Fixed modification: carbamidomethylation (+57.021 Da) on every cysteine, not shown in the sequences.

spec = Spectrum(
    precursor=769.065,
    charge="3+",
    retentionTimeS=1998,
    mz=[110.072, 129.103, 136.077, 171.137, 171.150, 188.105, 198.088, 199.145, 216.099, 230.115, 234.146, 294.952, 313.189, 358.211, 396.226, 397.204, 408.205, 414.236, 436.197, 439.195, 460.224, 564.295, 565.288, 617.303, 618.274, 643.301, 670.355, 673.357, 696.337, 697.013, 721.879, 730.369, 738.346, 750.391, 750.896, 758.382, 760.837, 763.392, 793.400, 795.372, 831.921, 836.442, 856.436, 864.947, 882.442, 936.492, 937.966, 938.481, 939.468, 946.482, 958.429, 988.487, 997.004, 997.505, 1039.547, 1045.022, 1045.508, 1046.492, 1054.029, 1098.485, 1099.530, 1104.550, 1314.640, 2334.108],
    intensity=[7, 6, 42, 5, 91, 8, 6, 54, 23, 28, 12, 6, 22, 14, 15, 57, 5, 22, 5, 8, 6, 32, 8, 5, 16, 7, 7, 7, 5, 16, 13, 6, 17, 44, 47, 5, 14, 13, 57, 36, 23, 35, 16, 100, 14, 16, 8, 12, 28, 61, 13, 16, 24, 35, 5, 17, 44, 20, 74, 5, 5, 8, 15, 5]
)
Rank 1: VVNTYGPQTRPEGIPGSGHKPN (probable)
PTMs: none
Molecular formula: C100H157N31O32
Calculated mass: 2304.1611 Da
Matched intensity: 67%
Backbone bonds with an ion: 9 of 21
Residues whose order the peaks leave open: P7-T9, R10-I14, P15-H19, P21-N22
Peak labels: y(2)+ = 230.12, y(3)+ = 358.21, y(8)+ = 793.40, y(8)++ = 397.20, y(13)++ = 673.36, y(16)++ = 836.44, y(17)++ = 864.95, y(18)++ = 946.48, y(19)++ = 997.00, y(20)++ = 1054.03, b(2)+ = 199.15, b(3)+ = 313.19, b(4)+ = 414.24, y(17)-NH3++ = 856.44, y(18)-NH3++ = 937.97, y(19)-NH3++ = 988.49, y(20)-H2O++ = 1045.02, y(20)-NH3++ = 1045.51, b(4)-H2O+ = 396.23, b(6)-NH3+ = 617.30, a(2)+ = 171.15, prec-NH3+++ = 763.39, int. NT-CO = 188.11, int. NT-H2O = 198.09, int. NT = 216.10, int. PGSGH = 436.20, int. PGSGHK = 564.30, imm. H = 110.07, imm. Y = 136.08, y(19)++ iso1 = 997.51

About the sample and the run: In terms of species, the sample is from Homo sapiens. MS/MS fragmentation: HCD.